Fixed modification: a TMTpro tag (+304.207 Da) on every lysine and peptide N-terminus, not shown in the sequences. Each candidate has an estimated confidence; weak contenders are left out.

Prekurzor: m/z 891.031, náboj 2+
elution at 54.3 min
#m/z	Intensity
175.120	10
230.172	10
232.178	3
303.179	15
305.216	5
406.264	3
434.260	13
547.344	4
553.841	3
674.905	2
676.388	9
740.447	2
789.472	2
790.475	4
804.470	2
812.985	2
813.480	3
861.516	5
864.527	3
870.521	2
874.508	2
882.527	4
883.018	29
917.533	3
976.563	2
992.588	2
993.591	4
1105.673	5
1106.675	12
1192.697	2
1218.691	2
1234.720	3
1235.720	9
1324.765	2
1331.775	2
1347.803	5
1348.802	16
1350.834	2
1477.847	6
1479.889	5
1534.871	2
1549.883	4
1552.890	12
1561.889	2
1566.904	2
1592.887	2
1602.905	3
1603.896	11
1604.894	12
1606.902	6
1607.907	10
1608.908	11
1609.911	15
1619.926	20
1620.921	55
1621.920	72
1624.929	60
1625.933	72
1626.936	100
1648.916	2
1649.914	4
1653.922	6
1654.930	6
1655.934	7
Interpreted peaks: y2 303.179 | b1 434.260 | y1 175.120 | b3 676.388 | y8 1347.803 | y6 1105.673 | cleaved tag 305.216 | b2 547.344 | y4 864.527 | b5 917.533 | a1 406.264 | y7 1234.720 | y5 992.588 | b4 789.472
Sequence: ELELQKEQR [90%]
Bonds covered: 7 of 8 | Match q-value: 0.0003 | Taxon: Mus musculus | Precursor neutral mass: 1780.047 Da

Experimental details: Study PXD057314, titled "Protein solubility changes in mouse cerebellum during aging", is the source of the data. Species: Mus musculus. The study examines how protein solubility in mouse cerebellum changes with age, profiling soluble and insoluble (insolubilome) tissue fractions. Samples were pooled in one 18-plex TMT set, and each run is one basic pH reverse phase fraction of that pooled mix. Digest: trypsin. Instrument = Orbitrap Exploris 480; fragmentation = HCD.